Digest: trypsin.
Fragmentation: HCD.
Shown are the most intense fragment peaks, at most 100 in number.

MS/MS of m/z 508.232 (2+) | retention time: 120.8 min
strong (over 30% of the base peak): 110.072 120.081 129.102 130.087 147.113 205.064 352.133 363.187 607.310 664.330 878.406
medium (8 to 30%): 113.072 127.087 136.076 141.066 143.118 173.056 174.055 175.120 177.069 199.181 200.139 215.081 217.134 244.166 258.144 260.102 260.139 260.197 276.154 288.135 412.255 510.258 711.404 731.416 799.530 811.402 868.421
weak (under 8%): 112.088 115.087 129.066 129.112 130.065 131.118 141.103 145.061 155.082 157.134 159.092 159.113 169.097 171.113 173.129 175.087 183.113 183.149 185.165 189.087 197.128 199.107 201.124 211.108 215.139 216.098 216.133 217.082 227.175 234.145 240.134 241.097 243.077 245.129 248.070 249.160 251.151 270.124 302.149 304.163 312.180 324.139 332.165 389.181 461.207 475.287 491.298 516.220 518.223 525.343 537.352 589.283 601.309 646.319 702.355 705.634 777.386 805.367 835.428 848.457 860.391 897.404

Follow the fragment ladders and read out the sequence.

For the precursor at m/z 508.232 in charge state 2+, the neutral mass is 1014.449 Da.

With water plus a proton (19.018) as the starting point, the y ladder from the C-terminus reads:
y1 147.113: +128.095 = K
y2 276.154: +129.041 = E
y3 363.187: +87.033 = S
y4 510.258: +147.071 = F
y5 607.310: +97.052 = P
y6 664.330: +57.020 = G
y7 811.402: +147.072 = F
y8 868.421: +57.019 = G
Remaining mass between the last y ion and MH+: 147.04 = M(+15.99)

b ladder, read from the N-terminal end, beginning with a proton (1.007):
b2 205.064: +204.057 = tentatively G + M(+15.99), order unknown
b3 352.133: +147.069 = F

Result: M(ox)GFGPFSEK, 1014.448 Da (calculated).

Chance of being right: 0.99
Interpreted peaks:
m/z 120.081: imm(F)
m/z 127.087: internal GP-CO
m/z 129.102: y1-H2O
m/z 130.087: y1-NH3
m/z 141.066: b2-CH4SO
m/z 147.113: y1
m/z 155.082: internal GP
m/z 177.069: a2
m/z 189.087: internal SE-CO
m/z 205.064: b2
m/z 217.082: internal SE
m/z 217.134: internal PF-CO
m/z 245.129: internal PF
m/z 258.144: y2-H2O
m/z 276.154: y2
m/z 288.135: b3-CH4SO
m/z 302.149: internal FGP
m/z 324.139: a3
m/z 352.133: b3
m/z 363.187: y3
m/z 389.181: internal GPFS
m/z 461.207: internal PFSE
m/z 510.258: y4
m/z 607.310: y5
m/z 646.319: y6-H2O
m/z 664.330: y6
m/z 811.402: y7
m/z 868.421: y8